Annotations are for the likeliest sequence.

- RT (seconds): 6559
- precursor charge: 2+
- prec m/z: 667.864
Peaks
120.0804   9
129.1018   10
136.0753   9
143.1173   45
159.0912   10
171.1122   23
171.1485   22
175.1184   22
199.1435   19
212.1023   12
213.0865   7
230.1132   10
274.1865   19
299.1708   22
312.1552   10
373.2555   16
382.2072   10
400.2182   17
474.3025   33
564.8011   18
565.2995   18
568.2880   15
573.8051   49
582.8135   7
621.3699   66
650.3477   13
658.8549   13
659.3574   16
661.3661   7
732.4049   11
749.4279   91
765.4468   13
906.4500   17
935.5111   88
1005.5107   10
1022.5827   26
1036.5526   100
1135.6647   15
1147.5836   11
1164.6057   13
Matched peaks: y1 +R 175.1184; y2 +V 274.1865; y3 +V 373.2555; y4 +T 474.3025; y5 +F 621.3699; y6 +Q 749.4279; y7 +W 935.5111; y8 +T 1036.5526; y9 +Q 1164.6057; y9^2 582.8135; b2 +GL 171.1122; b3 +Q 299.1708; b4 +T 400.2182; y6-17 732.4049; y9-17 1147.5836; y9-18^2 573.8051; b4-18 382.2072; b5-18 568.2880; a2 143.1173; precursor-18^2 658.8549; VV-28 internal 171.1485; VV internal 199.1435; QT-18 internal 212.1023; QT internal 230.1132; imm(F) 120.0804; imm(W) 159.0912; precursor-18^2 13C 659.3574
Suggested sequence: GLQTWQFTVVR
Confidence in the match: near certain, 99%
Modified residues: none
Monoisotopic mass: 1333.7143 Da
Bond coverage: 9 of 10
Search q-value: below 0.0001
Source protein: Nitroreductase family protein (CLOSTASPAR_02797, C0D0L1)
Position in protein: 42-52
Protein's organism: [Clostridium] asparagiforme
Residues the ladder does not order: G1-L2

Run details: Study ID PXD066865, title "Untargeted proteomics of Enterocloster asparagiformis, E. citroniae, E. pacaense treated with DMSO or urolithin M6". Recorded for this sample: material: cell lysate; treatment: vehicle (DMSO); time: 4 h. The digestion used trypsin. Data were collected on Orbitrap Fusion.